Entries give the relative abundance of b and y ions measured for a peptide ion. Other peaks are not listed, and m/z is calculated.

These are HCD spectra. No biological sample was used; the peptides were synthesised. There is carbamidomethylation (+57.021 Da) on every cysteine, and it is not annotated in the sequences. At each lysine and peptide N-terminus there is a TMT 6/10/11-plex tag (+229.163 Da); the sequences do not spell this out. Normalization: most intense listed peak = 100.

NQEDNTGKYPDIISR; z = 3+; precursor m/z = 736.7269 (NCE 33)
175.1190 28 y1
262.1510 5 y2
344.2131 14 b1
375.2350 4 y3
472.2717 8 b2
488.3191 82 y4
601.3143 10 b3
603.3461 2 y5
610.8636 1 y8^2
639.3744 6 y9^2
673.3593 25 b8^2
689.8983 5 y10^2
700.3988 19 y6
716.3412 40 b4
746.9197 52 y11^2
754.8909 33 b9^2
803.4173 2 b10^2
804.4332 10 y12^2
830.3842 10 b5
860.9308 100 b11^2
863.4622 10 y7
868.9545 5 y13^2
917.4728 17 b12^2
931.4319 4 b6
932.9838 5 y14^2
974.0148 10 b13^2
1017.5308 19 b14^2
1277.7415 2 y9

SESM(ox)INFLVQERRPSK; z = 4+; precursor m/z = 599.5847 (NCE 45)
280.6839 4 y3^2
291.5258 29 y5^3
317.2022 23 b1
358.7345 9 y4^2
376.2757 27 y1
410.2490 3 y8^3
436.7850 20 y5^2
446.2448 50 b2
447.9437 2 y9^3
496.9665 3 y10^3
501.3063 3 y6^2
533.2769 100 b3
534.9808 4 y11^3
560.3605 58 y3
565.3356 9 y7^2
572.6755 3 y12^3
614.8698 16 y8^2
671.4119 14 y9^2
680.3123 33 b4
716.4617 4 y4
744.9460 11 y10^2
801.9675 12 y11^2
858.5095 3 y12^2
907.4393 6 b6
975.5433 1 y14^2

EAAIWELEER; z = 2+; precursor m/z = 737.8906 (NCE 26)
175.1190 67 y1
304.1616 100 y2
359.2128 33 b1
546.2882 33 y4
614.3711 67 b4
929.4930 67 b6
1171.6196 67 b8